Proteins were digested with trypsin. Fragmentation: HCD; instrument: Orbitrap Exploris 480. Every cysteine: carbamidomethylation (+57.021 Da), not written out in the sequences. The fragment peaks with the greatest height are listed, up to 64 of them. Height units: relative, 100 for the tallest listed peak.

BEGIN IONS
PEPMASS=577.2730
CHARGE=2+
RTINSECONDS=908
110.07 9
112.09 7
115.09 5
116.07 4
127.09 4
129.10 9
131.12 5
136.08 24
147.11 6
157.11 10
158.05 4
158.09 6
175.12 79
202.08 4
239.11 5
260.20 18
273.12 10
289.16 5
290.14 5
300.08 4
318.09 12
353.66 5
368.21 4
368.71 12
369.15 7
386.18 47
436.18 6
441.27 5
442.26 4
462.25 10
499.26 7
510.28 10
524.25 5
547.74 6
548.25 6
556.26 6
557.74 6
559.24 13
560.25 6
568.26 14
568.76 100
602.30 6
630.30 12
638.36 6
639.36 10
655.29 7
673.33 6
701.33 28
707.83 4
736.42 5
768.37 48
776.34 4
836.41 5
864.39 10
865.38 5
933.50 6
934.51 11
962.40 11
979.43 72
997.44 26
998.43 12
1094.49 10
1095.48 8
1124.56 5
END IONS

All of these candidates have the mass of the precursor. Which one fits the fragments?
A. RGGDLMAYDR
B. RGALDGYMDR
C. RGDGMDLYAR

Best fit: A
For the b and y ions, the match counts are 12 for A, 5 for B and 5 for C.

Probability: 99%
Identified fragments:
imm. R-NH3: 112.09
imm. Y: 136.08
y1-H2O+: 157.11
y1-NH3+: 158.09
y1+: 175.12
y2-NH3+: 273.12
y2+: 290.14
b4-NH3+: 369.15
b4+: 386.18
y3-NH3+: 436.18
b5+: 499.26
y4+: 524.25
parent-H2O++: 568.26
parent-NH3++: 568.76
a6+: 602.30
b6+: 630.30
y5+: 655.29
b7+: 701.33
y6+: 768.37
b8+: 864.39
y7-H2O+: 865.38
b9-NH3+: 962.40
b9+: 979.43
y9+: 997.44